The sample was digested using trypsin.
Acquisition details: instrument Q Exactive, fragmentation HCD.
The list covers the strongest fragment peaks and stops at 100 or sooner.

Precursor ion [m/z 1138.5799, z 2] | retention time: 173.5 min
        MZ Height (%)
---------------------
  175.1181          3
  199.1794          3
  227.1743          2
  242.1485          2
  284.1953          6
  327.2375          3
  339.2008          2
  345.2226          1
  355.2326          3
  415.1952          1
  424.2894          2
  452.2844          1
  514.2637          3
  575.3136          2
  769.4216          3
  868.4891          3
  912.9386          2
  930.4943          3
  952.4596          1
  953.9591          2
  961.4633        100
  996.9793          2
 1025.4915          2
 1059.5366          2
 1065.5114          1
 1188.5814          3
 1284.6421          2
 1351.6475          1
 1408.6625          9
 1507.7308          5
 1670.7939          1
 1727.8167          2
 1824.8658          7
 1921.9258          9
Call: LIGAPPGYVGYEEGGQLTEAVR
Estimated confidence: confident
Chemical formula: C102H158N26O33; Calculated monoisotopic mass: 2275.1485 Da; Intensity explained: 98%; Cleavages seen: 15 of 21
Assignments:
961.4633,y(18)^2+
1921.9258,y(18)
1408.6625,y(13)
1824.8658,y(17)
284.1953,b(3)
1507.7308,y(14)
868.4891,b(9)
769.4216,b(8)
327.2375,a(4)
1188.5814,y(11)
514.2637,PPGYV internal
930.4943,y(9)
355.2326,b(4)
199.1794,a(2)
175.1181,y(1)
912.9386,y(17)^2+
1059.5366,y(10)
227.1743,b(2)
339.2008,IGAP internal
1025.4915,y(20)^2+
996.9793,y(19)^2+
242.1485,QL internal
575.3136,y(5)
1727.8167,y(16)
424.2894,a(5)
1670.7939,y(15)
452.2844,b(5)
345.2226,y(3)
952.4596,y(18)-18^2+
1351.6475,y(12)
415.1952,PPGY internal